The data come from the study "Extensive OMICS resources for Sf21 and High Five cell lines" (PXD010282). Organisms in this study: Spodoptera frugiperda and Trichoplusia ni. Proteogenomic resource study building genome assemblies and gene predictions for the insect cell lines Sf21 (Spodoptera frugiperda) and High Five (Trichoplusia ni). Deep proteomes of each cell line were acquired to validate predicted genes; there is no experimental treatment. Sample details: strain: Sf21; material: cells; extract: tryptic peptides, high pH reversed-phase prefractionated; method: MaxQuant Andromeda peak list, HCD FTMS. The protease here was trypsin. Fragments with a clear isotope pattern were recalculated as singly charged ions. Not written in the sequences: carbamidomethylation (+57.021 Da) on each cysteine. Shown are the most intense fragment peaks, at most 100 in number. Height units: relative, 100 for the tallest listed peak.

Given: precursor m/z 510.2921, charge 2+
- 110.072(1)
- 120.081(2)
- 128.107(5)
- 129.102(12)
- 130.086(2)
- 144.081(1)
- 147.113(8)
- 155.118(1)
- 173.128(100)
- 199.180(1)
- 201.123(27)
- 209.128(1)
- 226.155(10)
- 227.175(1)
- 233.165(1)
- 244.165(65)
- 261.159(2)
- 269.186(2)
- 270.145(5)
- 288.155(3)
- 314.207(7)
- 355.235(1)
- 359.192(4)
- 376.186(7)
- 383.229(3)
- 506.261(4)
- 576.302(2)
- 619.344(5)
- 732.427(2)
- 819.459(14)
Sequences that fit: {"TVSLLFDPK": "confident, 99%"}
Modified residues: none; Elemental formula: C48H78N10O14; Monoisotopic mass: 1018.5699 Da; Share of listed intensity explained: 95%; Backbone bonds with an ion: 7 of 8
Peak annotations:
120.081 imm. F
129.102 y1-H2O+
130.086 y1-NH3+
147.113 y1+
173.128 a2+
199.180 internal LL-CO
201.123 b2+
226.155 y2-H2O+
227.175 internal LL
233.165 internal LF-CO
244.165 y2+
261.159 internal LF
270.145 b3-H2O+
288.155 b3+
314.207 internal SLL
359.192 y3+
376.186 internal LFD
383.229 b4-H2O+
506.261 y4+
619.344 y5+
732.427 y6+
819.459 y7+